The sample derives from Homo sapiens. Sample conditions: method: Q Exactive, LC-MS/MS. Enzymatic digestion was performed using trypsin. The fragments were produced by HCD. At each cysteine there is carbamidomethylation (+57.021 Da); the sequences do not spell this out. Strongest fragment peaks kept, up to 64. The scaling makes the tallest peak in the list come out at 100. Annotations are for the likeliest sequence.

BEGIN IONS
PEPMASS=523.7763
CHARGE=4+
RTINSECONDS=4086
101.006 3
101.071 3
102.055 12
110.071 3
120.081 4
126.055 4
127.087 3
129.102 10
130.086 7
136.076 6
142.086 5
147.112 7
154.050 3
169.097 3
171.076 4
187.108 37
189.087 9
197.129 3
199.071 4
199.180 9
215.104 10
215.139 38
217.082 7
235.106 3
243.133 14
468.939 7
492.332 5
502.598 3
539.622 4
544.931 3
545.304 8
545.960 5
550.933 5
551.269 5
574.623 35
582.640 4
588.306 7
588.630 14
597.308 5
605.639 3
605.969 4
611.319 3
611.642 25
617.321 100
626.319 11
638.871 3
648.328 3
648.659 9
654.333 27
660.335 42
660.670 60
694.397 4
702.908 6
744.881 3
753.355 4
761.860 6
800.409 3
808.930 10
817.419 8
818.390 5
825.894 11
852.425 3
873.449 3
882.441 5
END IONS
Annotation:
147.112: y_1 +K
492.332: y_8(2+)
702.908: y_11(2+) +EYE
468.939: y_11(3+)
588.306: y_14(3+) +END
617.321: y_15(3+) +S
660.335: y_16(3+) +E
243.133: b_2 +LE
129.102: y_1-H2O
130.086: y_1-NH3
694.397: y_11-NH3(2+)
808.930: y_13-NH3(2+)
873.449: y_14-NH3(2+)
215.139: a_2
102.055: immonium E
136.076: immonium Y
660.670: y_16(3+) isotope
Assignment: LESENDEYERARRLLAK
Probability: 0.90
Chemical formula: C88H146N28O31
Precursor mass error: +2.5 ppm
Share of listed intensity explained: 50%
Cleavages seen: 6 of 16
Protein: Pre-mRNA-processing factor 6 (PRPF6, O94906)
Protein positions: 651-667
Organism: Homo sapiens
Measured neutral mass: 2091.076 Da
Order taken from the database: E4-D6, E7-E9, R10-A16